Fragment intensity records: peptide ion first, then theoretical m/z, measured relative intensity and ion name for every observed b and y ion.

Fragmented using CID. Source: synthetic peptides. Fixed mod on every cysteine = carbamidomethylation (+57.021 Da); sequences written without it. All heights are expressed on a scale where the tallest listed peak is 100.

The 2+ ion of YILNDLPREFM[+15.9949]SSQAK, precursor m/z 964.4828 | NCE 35
pk 277.155 6 <b2>
pk 346.208 5 <y3>
pk 390.239 4 <b3>
pk 433.241 9 <y4>
pk 472.213 4 <y8++>
pk 493.277 1 <b8++>
pk 504.282 4 <b4>
pk 520.273 24 <y5>
pk 550.264 1 <y9++>
pk 557.798 3 <b9++>
pk 619.309 43 <b5>
pk 631.332 5 <b10++>
pk 655.332 59 <y11++>
pk 667.308 7 <y6>
pk 704.850 16 <b11++>
pk 712.846 14 <y12++>
pk 732.393 15 <b6>
pk 748.366 7 <b12++>
pk 769.867 29 <y13++>
pk 791.882 7 <b13++>
pk 814.376 29 <y7>
pk 826.409 76 <y14++>
pk 829.445 10 <b7>
pk 855.911 25 <b14++>
pk 882.951 31 <y15++>
pk 891.430 31 <b15++>
pk 943.419 48 <y8>
pk 985.547 9 <b8>
pk 1099.520 14 <y9>
pk 1114.589 31 <b9>
pk 1196.573 81 <y10>
pk 1261.658 36 <b10>
pk 1309.657 100 <y11>
pk 1408.693 19 <b11>
pk 1424.684 9 <y12>
pk 1495.725 10 <b12>
pk 1538.727 8 <y13>
pk 1582.757 17 <b13>
pk 1651.811 14 <y14>
pk 1710.816 27 <b14>
pk 1781.853 12 <b15>

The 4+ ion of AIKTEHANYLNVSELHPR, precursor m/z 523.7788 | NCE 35
pk 157.115 7 <b3++>
pk 175.119 3 <y1>
pk 185.128 5 <b2>
pk 205.119 2 <y3++>
pk 217.791 1 <y5+++>
pk 227.462 2 <b6+++>
pk 246.801 1 <y6+++>
pk 251.141 5 <b7+++>
pk 261.661 7 <y4++>
pk 272.160 28 <b5++>
pk 272.172 28 <y2>
pk 289.156 1 <b8+++>
pk 313.223 1 <b3>
pk 340.690 14 <b6++>
pk 355.533 1 <y9+++>
pk 369.698 13 <y6++>
pk 376.208 8 <b7++>
pk 381.205 1 <b10+++>
pk 409.231 28 <y3>
pk 409.888 10 <y10+++>
pk 414.271 2 <b4>
pk 419.219 8 <b11+++>
pk 419.233 8 <y7++>
pk 433.230 8 <b8++>
pk 452.242 4 <b12+++>
pk 471.581 8 <y12+++>
pk 476.254 12 <y8++>
pk 514.762 36 <b9++>
pk 517.267 31 <y13+++>
pk 522.315 1 <y4>
pk 532.796 7 <y9++>
pk 543.314 3 <b5>
pk 560.281 3 <y14+++>
pk 561.962 2 <b15+++>
pk 571.304 11 <b10++>
pk 607.648 13 <b16+++>
pk 614.328 16 <y10++>
pk 628.325 44 <b11++>
pk 636.662 100 <y16+++>
pk 639.999 1 <b17+++>
pk 651.357 23 <y5>
pk 671.349 23 <y11++>
pk 674.357 4 <y17+++>
pk 677.859 28 <b12++>
pk 680.373 9 <b6>
pk 706.868 16 <y12++>
pk 721.375 9 <b13++>
pk 738.389 29 <y6>
pk 751.410 2 <b7>
pk 775.397 3 <y13++>
pk 785.897 17 <b14++>
pk 837.458 4 <y7>
pk 842.439 6 <b15++>
pk 865.453 1 <b8>
pk 890.442 2 <y15++>
pk 910.968 1 <b16++>
pk 951.501 4 <y8>
pk 954.490 1 <y16++>
pk 959.495 1 <b17++>
pk 1028.516 1 <b9>
pk 1064.585 1 <y9>
pk 1141.600 2 <b10>
pk 1354.711 1 <b12>

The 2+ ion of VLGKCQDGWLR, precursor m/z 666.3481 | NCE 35
pk 213.160 2 <b2>
pk 270.181 2 <b3>
pk 288.203 6 <y2>
pk 387.698 1 <y6++>
pk 398.276 5 <b4>
pk 401.200 1 <b7++>
pk 467.714 4 <y7++>
pk 474.282 5 <y3>
pk 531.304 55 <y4>
pk 531.761 55 <y8++>
pk 558.307 8 <b5>
pk 560.272 100 <y9++>
pk 579.292 3 <b10++>
pk 616.814 28 <y10++>
pk 646.331 13 <y5>
pk 686.365 3 <b6>
pk 774.389 15 <y6>
pk 801.392 34 <b7>
pk 858.414 3 <b8>
pk 934.420 62 <y7>
pk 1044.493 5 <b9>
pk 1062.515 2 <y8>
pk 1119.536 23 <y9>
pk 1157.577 9 <b10>
pk 1232.620 1 <y10>

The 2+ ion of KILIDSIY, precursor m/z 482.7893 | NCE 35
pk 182.081 39 <y1>
pk 242.186 1 <b2>
pk 292.194 1 <b5++>
pk 295.165 3 <y2>
pk 335.710 1 <b6++>
pk 355.270 7 <b3>
pk 382.197 3 <y3>
pk 392.252 3 <b7++>
pk 468.354 23 <b4>
pk 497.224 9 <y4>
pk 583.381 6 <b5>
pk 610.308 7 <y5>
pk 670.413 6 <b6>
pk 723.392 3 <y6>
pk 783.497 100 <b7>
pk 836.476 1 <y7>

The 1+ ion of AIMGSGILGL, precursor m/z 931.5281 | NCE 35
pk 302.207 1 <y3>
pk 316.169 1 <b3>
pk 373.190 1 <b4>
pk 415.292 1 <y4>
pk 460.222 1 <b5>
pk 472.313 4 <y5>
pk 517.244 12 <b6>
pk 559.345 13 <y6>
pk 616.366 18 <y7>
pk 630.328 70 <b7>
pk 743.412 100 <b8>
pk 747.407 36 <y8>
pk 800.433 46 <b9>
pk 860.491 1 <y9>

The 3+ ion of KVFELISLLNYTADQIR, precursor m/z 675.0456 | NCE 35
pk 208.634 1 <y3++>
pk 252.644 1 <b4++>
pk 301.666 1 <y5++>
pk 309.186 1 <b5++>
pk 465.787 2 <b8++>
pk 504.282 4 <b4>
pk 603.828 28 <y10++>
pk 647.344 18 <y11++>
pk 660.882 9 <b11++>
pk 703.373 100 <y6>
pk 703.886 100 <y12++>
pk 711.406 10 <b12++>
pk 730.450 43 <b6>
pk 746.924 6 <b13++>
pk 760.428 2 <y13++>
pk 804.438 4 <b14++>
pk 817.482 12 <b7>
pk 824.949 1 <y14++>
pk 866.437 31 <y7>
pk 868.467 15 <b15++>
pk 898.483 2 <y15++>
pk 930.566 38 <b8>
pk 948.017 2 <y16++>
pk 980.480 33 <y8>
pk 1043.650 18 <b9>
pk 1093.564 4 <y9>
pk 1157.693 10 <b10>
pk 1206.648 1 <y10>
pk 1293.680 1 <y11>
pk 1320.756 3 <b11>
pk 1406.764 1 <y12>
pk 1421.804 1 <b12>
pk 1492.841 1 <b13>
pk 1519.848 1 <y13>
pk 1607.868 1 <b14>
pk 1735.927 1 <b15>

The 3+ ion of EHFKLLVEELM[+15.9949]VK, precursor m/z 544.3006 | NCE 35
pk 197.112 1 <y3++>
pk 207.592 1 <b3++>
pk 246.181 8 <y2>
pk 253.654 1 <y4++>
pk 267.109 5 <b2>
pk 271.640 1 <b4++>
pk 318.175 1 <y5++>
pk 328.182 1 <b5++>
pk 384.724 3 <b6++>
pk 393.217 11 <y3>
pk 414.177 3 <b3>
pk 432.231 13 <y7++>
pk 434.258 7 <b7++>
pk 488.773 2 <y8++>
pk 498.779 3 <b8++>
pk 506.301 24 <y4>
pk 563.301 2 <b9++>
pk 619.843 4 <b10++>
pk 635.343 43 <y5>
pk 655.356 1 <b5>
pk 682.897 100 <y11++>
pk 693.360 3 <b11++>
pk 742.895 2 <b12++>
pk 751.426 10 <y12++>
pk 764.386 77 <y6>
pk 768.440 3 <b6>
pk 863.454 28 <y7>
pk 867.509 2 <b7>
pk 976.538 2 <y8>
pk 996.551 1 <b8>
pk 1089.622 3 <y9>
pk 1125.594 1 <b9>
pk 1238.678 1 <b10>

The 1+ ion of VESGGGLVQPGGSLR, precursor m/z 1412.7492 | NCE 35
pk 430.193 1 <b5>
pk 432.257 1 <y4>
pk 487.215 1 <b6>
pk 489.278 1 <y5>
pk 586.331 8 <y6>
pk 600.299 1 <b7>
pk 699.367 1 <b8>
pk 714.389 2 <y7>
pk 813.458 2 <y8>
pk 827.426 3 <b9>
pk 924.479 1 <b10>
pk 926.542 3 <y9>
pk 981.500 1 <b11>
pk 983.563 5 <y10>
pk 1038.521 1 <b12>
pk 1040.585 4 <y11>
pk 1097.606 7 <y12>
pk 1125.553 1 <b13>
pk 1184.638 100 <y13>
pk 1238.638 1 <b14>
pk 1313.681 1 <y14>

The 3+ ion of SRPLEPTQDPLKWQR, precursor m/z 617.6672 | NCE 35
pk 175.119 1 <y1>
pk 244.140 15 <b2>
pk 245.132 3 <y3++>
pk 292.164 2 <b5++>
pk 303.178 8 <y2>
pk 309.180 8 <y4++>
pk 340.690 7 <b6++>
pk 341.193 2 <b3>
pk 365.722 4 <y5++>
pk 391.214 6 <b7++>
pk 414.248 100 <y6++>
pk 454.277 12 <b4>
pk 455.243 7 <b8++>
pk 471.761 8 <y7++>
pk 489.257 65 <y3>
pk 512.757 6 <b9++>
pk 535.791 6 <y8++>
pk 561.283 7 <b10++>
pk 583.320 93 <b5>
pk 586.315 6 <y9++>
pk 617.352 1 <y4>
pk 617.825 1 <b11++>
pk 634.841 27 <y10++>
pk 680.373 5 <b6>
pk 681.872 5 <b12++>
pk 699.362 7 <y11++>
pk 730.436 19 <y5>
pk 755.904 2 <y12++>
pk 774.912 8 <b13++>
pk 781.420 20 <b7>
pk 804.431 63 <y13++>
pk 827.489 65 <y6>
pk 838.941 8 <b14++>
pk 882.481 2 <y14++>
pk 909.479 10 <b8>
pk 942.516 18 <y7>
pk 1024.506 86 <b9>
pk 1070.574 6 <y8>
pk 1121.559 1 <b10>
pk 1171.622 1 <y9>
pk 1234.643 6 <b11>
pk 1268.675 4 <y10>
pk 1362.738 1 <b12>
pk 1397.717 1 <y11>
pk 1510.801 1 <y12>

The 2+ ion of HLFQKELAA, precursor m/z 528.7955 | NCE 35
pk 161.092 5 <y2>
pk 251.150 79 <b2>
pk 274.176 2 <y3>
pk 330.190 3 <y6++>
pk 392.211 12 <b6++>
pk 398.219 18 <b3>
pk 403.219 1 <y4>
pk 403.724 1 <y7++>
pk 448.753 73 <b7++>
pk 460.266 3 <y8++>
pk 531.314 1 <y5>
pk 654.372 11 <b5>
pk 659.372 14 <y6>
pk 783.415 6 <b6>
pk 806.441 100 <y7>
pk 896.499 13 <b7>
pk 919.525 20 <y8>
pk 967.536 2 <b8>

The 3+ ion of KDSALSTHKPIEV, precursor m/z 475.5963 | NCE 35
pk 166.084 1 <b3++>
pk 244.129 2 <b2>
pk 247.129 4 <y2>
pk 258.145 1 <b5++>
pk 293.184 1 <y5++>
pk 301.661 1 <b6++>
pk 331.161 1 <b3>
pk 360.213 2 <y3>
pk 361.713 10 <y6++>
pk 402.198 4 <b4>
pk 412.237 11 <y7++>
pk 420.714 7 <b8++>
pk 455.753 9 <y8++>
pk 457.266 26 <y4>
pk 484.762 4 <b9++>
pk 512.295 2 <y9++>
pk 515.282 5 <b5>
pk 533.288 3 <b10++>
pk 547.814 5 <y10++>
pk 585.361 16 <y5>
pk 589.830 26 <b11++>
pk 591.330 29 <y11++>
pk 602.314 3 <b6>
pk 648.843 57 <y12++>
pk 654.351 100 <b12++>
pk 703.362 5 <b7>
pk 722.420 6 <y6>
pk 823.467 4 <y7>
pk 840.421 4 <b8>
pk 910.499 1 <y8>
pk 968.516 1 <b9>
pk 1023.583 1 <y9>
pk 1065.569 1 <b10>
pk 1094.620 1 <y10>
pk 1181.652 1 <y11>

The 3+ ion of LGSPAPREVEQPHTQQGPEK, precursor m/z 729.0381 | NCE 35
pk 258.145 8 <b3>
pk 276.155 18 <y2>
pk 343.677 1 <y6++>
pk 355.198 9 <b4>
pk 373.208 11 <y3>
pk 394.201 3 <y7++>
pk 426.235 9 <b5>
pk 430.230 21 <y4>
pk 454.253 28 <b9++>
pk 462.730 7 <y8++>
pk 511.257 64 <y9++>
pk 523.287 3 <b6>
pk 558.288 10 <y5>
pk 575.286 9 <y10++>
pk 582.804 19 <b11++>
pk 631.330 11 <b12++>
pk 639.807 7 <y11++>
pk 679.389 2 <b7>
pk 686.347 24 <y6>
pk 689.341 19 <y12++>
pk 699.860 28 <b13++>
pk 750.384 18 <b14++>
pk 753.863 2 <y13++>
pk 787.394 58 <y7>
pk 808.431 7 <b8>
pk 814.413 17 <b15++>
pk 878.442 20 <b16++>
pk 880.440 16 <y15++>
pk 906.953 21 <b17++>
pk 907.500 42 <b9>
pk 915.958 9 <y16++>
pk 924.453 30 <y8>
pk 955.479 26 <b18++>
pk 964.485 94 <y17++>
pk 1008.001 16 <y18++>
pk 1020.001 96 <b19++>
pk 1021.506 90 <y9>
pk 1036.511 100 <y19++>
pk 1036.542 100 <b10>
pk 1149.565 1 <y10>
pk 1164.601 75 <b11>
pk 1261.654 1 <b12>
pk 1278.607 1 <y11>
pk 1398.712 2 <b13>
pk 1506.718 1 <y13>

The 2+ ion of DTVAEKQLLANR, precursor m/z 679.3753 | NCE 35
pk 217.082 4 <b2>
pk 289.162 7 <y2>
pk 316.150 17 <b3>
pk 322.666 1 <b6++>
pk 360.199 36 <y3>
pk 386.695 1 <b7++>
pk 387.187 10 <b4>
pk 421.764 8 <y7++>
pk 443.237 3 <b8++>
pk 473.283 34 <y4>
pk 486.285 11 <y8++>
pk 516.230 14 <b5>
pk 521.804 26 <y9++>
pk 571.338 30 <y10++>
pk 586.367 51 <y5>
pk 592.320 4 <b11++>
pk 621.862 62 <y11++>
pk 644.325 38 <b6>
pk 714.426 100 <y6>
pk 772.384 16 <b7>
pk 842.521 54 <y7>
pk 885.468 12 <b8>
pk 971.563 37 <y8>
pk 998.552 11 <b9>
pk 1042.600 28 <y9>
pk 1069.589 4 <b10>
pk 1141.669 3 <y10>
pk 1183.632 9 <b11>